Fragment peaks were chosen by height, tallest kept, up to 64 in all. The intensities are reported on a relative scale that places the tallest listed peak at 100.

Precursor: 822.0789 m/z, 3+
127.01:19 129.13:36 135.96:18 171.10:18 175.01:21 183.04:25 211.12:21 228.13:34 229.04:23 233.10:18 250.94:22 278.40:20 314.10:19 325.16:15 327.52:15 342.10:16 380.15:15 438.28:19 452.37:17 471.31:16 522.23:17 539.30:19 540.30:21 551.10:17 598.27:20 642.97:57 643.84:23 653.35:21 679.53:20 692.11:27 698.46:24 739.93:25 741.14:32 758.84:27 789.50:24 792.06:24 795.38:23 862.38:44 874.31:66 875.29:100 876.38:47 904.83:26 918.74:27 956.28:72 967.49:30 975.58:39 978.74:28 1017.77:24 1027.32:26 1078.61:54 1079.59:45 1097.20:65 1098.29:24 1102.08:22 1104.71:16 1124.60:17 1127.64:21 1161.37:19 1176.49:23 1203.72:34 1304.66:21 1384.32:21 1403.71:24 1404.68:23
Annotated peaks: 875.29 y7, 438.28 y7^2, 1203.72 y10, 1304.66 y11, 1403.71 y12, 1176.49 y21^2, 228.13 b2, 342.10 b3, 795.38 b15^2, 129.13 y1-H2O, 211.12 b2-NH3, 325.16 b3-NH3, 679.53 b13-H2O^2, 314.10 a3, 876.38 y7 iso1, 1404.68 y12 iso1
Best candidate: INNACFEAVVVTNTIPQEDKMK
Est. probability: 90%
Molecular formula: C106H174N28O35S2
Calculated monoisotopic mass: 2463.2138 Da
Precursor mass error: +0.4 ppm
Residues the ladder does not order: A4-V10, N13-I15, P16-K22

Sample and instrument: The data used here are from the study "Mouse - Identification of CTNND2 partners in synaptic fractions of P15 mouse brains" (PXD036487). organism=Mus musculus. Enzyme used for proteolysis: trypsin. For these measurements the instrument was Orbitrap Fusion and fragmentation was done by HCD. The fragment scans are low resolution (about ±0.5 m/z).